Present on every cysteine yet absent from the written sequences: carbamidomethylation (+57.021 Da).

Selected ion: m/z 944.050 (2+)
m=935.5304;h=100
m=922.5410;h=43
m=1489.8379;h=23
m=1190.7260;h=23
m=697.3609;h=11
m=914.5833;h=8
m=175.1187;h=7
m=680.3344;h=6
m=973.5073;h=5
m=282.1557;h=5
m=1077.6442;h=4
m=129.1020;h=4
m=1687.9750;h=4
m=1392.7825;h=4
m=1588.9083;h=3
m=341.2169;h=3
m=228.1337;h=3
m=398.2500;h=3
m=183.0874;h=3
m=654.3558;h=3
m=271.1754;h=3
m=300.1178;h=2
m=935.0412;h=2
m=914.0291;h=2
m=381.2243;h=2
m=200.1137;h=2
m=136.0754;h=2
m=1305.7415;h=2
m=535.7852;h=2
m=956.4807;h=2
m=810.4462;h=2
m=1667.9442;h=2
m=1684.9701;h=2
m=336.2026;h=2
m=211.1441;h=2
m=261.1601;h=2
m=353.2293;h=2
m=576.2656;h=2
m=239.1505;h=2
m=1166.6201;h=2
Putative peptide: [+43.0058]-RVVPSDLYPLVLGFLR, probability 99%
Mods: carbamylation on the N-terminus
Theoretical neutral mass: 1886.0778 Da
Matched intensity: 76%
Protein match: Nucleolar and coiled-body phosphoprotein 1 (NOLC1, Q14978)
Position in protein: 8-23
Species: Homo sapiens
Neutral mass: 1886.085 Da
Annotated peaks:
136.0754,Imm-Y
175.1187,y1+
200.1137,b1+
211.1441,internal-PL
261.1601,internal-FL
271.1754,y2-NH3+
282.1557,b2-NH3+
300.1178,internal-PSD
381.2243,b3-NH3+
398.2500,b3+
535.7852,b9++
576.2656,internal-PSDLY
680.3344,b6-NH3+
697.3609,b6+
810.4462,b7+
914.5833,y8+
935.0412,parent-H2O++
935.5304,parent-NH3++
956.4807,b8-NH3+
973.5073,b8+
1077.6442,y9+
1166.6201,b10-NH3+
1190.7260,y10+
1392.7825,y12+
1489.8379,y13+
1588.9083,y14+
1687.9750,y15+

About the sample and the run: organism=Homo sapiens. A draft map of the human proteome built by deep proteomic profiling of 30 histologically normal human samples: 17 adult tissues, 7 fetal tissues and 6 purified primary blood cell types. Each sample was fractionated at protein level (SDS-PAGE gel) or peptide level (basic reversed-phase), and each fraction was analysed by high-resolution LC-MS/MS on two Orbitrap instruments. Recorded for this sample: clinical group: histologically normal; time: adult; material: natural killer cells; extract: basic reversed-phase peptide fractionation; method: basic reversed-phase fractionation, LTQ Orbitrap Elite; fraction: 15. For digestion, trypsin was used. Fragmentation = HCD.